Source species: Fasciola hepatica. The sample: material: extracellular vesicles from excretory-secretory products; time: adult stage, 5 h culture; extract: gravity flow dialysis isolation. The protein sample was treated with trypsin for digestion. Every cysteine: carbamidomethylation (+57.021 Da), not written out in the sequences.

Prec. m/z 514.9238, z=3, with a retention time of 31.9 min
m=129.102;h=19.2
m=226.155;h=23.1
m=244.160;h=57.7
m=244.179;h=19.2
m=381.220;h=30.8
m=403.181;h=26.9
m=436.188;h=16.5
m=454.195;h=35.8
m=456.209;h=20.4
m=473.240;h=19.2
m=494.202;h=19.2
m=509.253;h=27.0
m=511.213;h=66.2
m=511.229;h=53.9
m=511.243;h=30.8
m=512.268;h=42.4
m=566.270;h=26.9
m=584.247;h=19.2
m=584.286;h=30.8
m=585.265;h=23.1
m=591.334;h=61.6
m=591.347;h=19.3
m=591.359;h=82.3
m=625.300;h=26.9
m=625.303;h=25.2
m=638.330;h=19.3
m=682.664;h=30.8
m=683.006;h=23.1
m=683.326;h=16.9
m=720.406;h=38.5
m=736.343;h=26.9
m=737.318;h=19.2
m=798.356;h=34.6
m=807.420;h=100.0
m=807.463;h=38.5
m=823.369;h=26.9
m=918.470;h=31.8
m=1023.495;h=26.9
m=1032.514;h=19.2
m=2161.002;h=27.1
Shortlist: {"HQSTGPQSEPIYAK": 0.90}
Modifications: none
Chemical formula: C67H103N19O23
Calculated monoisotopic mass: 1541.7474 Da
Share of listed intensity explained: 34%
Cleavages seen: 5 of 13
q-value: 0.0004
From protein: Cation-transporting ATPase (D915_003761, A0A4E0RDJ6)
Taxon: Fasciola hepatica
Measured neutral mass: 1541.750 Da
Order taken from the database: H1-G5, P6-Q7, P10-I11, Y12-K14
Labelled peaks:
- y7, 807.420
- b5, 511.229
- y6, 720.406
- y8-NH3, 918.470
- y3, 381.220
- parent-NH3³⁺, 509.253
- b8-H2O²⁺, 403.181
- b7, 736.343
- b8, 823.369
- y5, 591.347
- y1-H2O, 129.102
- b5-NH3, 494.202
- b4-H2O, 436.188